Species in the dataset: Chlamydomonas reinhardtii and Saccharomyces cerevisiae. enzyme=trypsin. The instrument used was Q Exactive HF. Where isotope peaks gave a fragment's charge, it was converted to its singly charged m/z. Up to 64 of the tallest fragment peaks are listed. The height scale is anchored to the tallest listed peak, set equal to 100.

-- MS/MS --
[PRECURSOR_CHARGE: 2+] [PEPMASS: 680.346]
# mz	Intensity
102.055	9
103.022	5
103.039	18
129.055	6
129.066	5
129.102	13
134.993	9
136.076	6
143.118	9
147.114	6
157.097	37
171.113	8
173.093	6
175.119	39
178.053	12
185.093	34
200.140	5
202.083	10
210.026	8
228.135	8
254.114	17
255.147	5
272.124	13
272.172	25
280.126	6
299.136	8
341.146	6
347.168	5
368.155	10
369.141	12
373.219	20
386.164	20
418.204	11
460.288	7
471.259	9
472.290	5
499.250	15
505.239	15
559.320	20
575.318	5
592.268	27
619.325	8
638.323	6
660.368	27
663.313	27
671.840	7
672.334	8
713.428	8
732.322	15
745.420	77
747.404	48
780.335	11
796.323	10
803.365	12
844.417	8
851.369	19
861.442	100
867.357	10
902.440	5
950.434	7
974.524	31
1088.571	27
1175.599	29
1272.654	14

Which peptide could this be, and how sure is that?
SPSNLNSTSVTPR
Estimated confidence: 99%
Other candidates: none

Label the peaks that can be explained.
y8 861.442, y7 747.404, y1 175.119, a2 157.097, b2 185.093, y9 974.524, y11 1175.599, y6 660.368, y10 1088.571, y2 272.172, b4 386.164, y5 559.320, y3 373.219, b3-H2O 254.114, b5 499.250, y12 1272.654, b3 272.124, b4-NH3 369.141, b4-H2O 368.155, internal SN 202.083, a5 471.259, y8-NH3 844.417, internal NL 228.135, internal PSN 299.136, precursor-NH3^2 671.840, y4 472.290, y2-NH3 255.147, internal NL-CO 200.140

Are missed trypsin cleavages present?
None present.

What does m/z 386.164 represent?
m/z 386.164, ion b4, the first 4 residues (SPSN), charge 1+.